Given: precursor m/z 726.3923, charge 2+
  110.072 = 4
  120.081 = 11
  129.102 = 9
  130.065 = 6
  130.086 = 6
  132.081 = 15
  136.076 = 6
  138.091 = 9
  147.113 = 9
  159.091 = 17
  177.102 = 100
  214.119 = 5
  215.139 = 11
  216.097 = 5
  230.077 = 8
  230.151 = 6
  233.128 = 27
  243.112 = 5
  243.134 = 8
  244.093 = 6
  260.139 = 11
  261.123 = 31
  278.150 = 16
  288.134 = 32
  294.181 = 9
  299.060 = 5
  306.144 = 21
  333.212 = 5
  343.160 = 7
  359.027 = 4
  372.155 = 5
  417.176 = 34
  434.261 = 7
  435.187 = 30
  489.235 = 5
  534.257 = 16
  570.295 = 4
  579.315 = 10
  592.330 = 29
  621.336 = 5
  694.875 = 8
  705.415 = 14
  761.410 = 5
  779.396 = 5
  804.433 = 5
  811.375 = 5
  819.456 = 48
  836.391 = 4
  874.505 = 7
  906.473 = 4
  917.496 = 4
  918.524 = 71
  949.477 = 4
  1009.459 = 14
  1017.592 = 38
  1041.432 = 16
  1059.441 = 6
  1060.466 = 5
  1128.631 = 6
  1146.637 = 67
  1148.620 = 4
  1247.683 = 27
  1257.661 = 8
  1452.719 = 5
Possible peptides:
* [Carbamidomethyl]-FTEVVNLGTTSVK [80%]
* something else [20%]
Measured neutral mass: 1450.770 Da
Peak identities: immonium F 120.081 | y1-H2O 129.102 | y1-NH3 130.086 | y1 147.113 | a1 177.102 | VN internal 214.119 | a2 278.150 | b2-H2O 288.134 | b2 306.144 | y3 333.212 | b3-H2O 417.176 | y4 434.261 | b3 435.187 | b4 534.257 | y6 592.330 | y7 705.415 | y8 819.456 | y9 918.524 | y10 1017.592 | y11-H2O 1128.631 | y11 1146.637 | y12 1247.683

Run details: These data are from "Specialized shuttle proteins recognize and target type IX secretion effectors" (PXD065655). In terms of species, the sample is from Flavobacterium johnsoniae. The protein sample was treated with trypsin for digestion. Mass spectrometer used: Q Exactive Plus. Charge deconvolution was applied to those fragments whose charge was readable.